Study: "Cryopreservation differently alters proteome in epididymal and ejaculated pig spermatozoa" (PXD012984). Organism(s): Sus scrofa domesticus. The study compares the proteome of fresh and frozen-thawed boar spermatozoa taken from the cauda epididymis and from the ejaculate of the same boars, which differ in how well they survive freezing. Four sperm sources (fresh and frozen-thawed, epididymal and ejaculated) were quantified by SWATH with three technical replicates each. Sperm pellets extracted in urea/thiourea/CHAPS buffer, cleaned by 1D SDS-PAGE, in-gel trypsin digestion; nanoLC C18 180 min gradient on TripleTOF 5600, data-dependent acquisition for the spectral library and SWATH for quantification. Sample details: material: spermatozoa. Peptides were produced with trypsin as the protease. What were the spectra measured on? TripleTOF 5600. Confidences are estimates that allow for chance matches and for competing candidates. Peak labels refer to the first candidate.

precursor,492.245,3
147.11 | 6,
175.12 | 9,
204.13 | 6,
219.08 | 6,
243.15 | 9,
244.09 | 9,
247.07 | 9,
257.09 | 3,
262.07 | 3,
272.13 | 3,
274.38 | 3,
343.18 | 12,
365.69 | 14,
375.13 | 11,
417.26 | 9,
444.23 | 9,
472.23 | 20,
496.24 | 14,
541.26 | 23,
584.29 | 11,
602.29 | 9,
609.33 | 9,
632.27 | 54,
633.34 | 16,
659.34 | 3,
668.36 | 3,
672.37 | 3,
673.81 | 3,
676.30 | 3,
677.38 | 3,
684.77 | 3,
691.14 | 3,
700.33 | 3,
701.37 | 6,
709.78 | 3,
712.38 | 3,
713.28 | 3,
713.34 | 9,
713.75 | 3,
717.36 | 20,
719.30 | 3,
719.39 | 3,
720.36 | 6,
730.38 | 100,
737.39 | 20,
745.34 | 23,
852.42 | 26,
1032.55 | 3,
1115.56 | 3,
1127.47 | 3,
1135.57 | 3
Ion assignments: {"147.11": "y1", "244.09": "internal-EN", "365.69": "y6++", "417.26": "y3", "444.23": "a3", "472.23": "b3", "632.27": "b4", "633.34": "y5", "712.38": "y6-H2O", "713.34": "y6-NH3", "730.38": "y6", "745.34": "b5"}
Peptide call: RWEC[Carbamidomethyl]LPSENRK, probability 99%
Bonds covered: 6 of 10
Source protein: Mitochondrial import receptor subunit TOM34 (TOMM34, A0A4X1TUC1)
Position in protein: 157-167
Taxon: Sus scrofa
Measured neutral mass: 1473.713 Da
Order not shown by the fragments: R1-E3, S7-E8, N9-R10